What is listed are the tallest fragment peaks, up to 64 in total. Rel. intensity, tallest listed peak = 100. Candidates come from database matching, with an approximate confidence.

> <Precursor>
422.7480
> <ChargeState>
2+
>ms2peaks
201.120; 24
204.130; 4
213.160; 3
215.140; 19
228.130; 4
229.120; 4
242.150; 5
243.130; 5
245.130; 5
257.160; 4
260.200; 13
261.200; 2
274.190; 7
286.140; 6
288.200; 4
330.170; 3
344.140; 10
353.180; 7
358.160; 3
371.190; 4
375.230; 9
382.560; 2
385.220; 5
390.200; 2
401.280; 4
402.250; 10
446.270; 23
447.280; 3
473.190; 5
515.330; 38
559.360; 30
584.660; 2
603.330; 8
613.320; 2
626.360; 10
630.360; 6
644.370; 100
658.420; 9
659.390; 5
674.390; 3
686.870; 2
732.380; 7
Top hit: SLELQVR
Assignment confidence: strong
Also possible: none
PTMs: none
Elemental formula: C36H65N11O12
Theoretical neutral mass: 843.4814 Da
Intensity explained: 49%
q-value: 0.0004
Measured neutral mass: 843.481 Da
Annotation: b2 = 201.120, int LQ = 242.150, y2-NH3 = 257.160, y2 = 274.190, b3 = 330.170, y3-NH3 = 385.220, y3 = 402.250, y4 = 515.330, y5-H2O = 626.360, y5 = 644.370

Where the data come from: Species of origin: Rattus norvegicus. Cleavage enzyme: trypsin. Recorded on Q Exactive HF-X.